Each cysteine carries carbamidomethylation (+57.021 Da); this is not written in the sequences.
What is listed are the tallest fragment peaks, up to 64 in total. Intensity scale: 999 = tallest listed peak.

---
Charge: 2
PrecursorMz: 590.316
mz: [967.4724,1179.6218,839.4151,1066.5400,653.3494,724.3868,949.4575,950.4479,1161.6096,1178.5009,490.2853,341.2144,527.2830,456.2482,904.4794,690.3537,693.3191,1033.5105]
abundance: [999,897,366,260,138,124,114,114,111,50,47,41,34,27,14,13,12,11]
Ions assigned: y3 +K[hydroxyisobutyryl]EK 490.29; y4 +Y 653.35; y5 +A 724.39; y6 +D 839.42; y7 +Q 967.47; y8 +V 1066.54; b3 +IVQ 341.21; b4 +D 456.25; b5 +A 527.28; b6 +Y 690.35; b7 +K[hydroxyisobutyryl] 904.48; b8 +E 1033.51; y7-H2O 949.46; y7-NH3 950.45; precursor 1179.62
Possible identities: {"IVQDAYK[hydroxyisobutyryl]EK": "very likely"}
Elemental formula: C53H86N12O18
Calculated monoisotopic mass: 1178.6183 Da
Explained intensity: 95%
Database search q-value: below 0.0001
Protein: NADP-dependent malic enzyme (Me1, P06801)
Organism: Mus musculus
Order not fixed by the main ion series: none

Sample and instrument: This sample is of Mus musculus origin. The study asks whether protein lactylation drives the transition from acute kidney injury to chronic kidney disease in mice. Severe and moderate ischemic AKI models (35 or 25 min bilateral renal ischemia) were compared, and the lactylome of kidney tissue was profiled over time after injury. Sample details: material: kidney. Digestion of the proteins employed trypsin. What were the spectra measured on? timsTOF Pro. Fragment peaks have been charge-reduced to 1+ wherever their charge could be determined.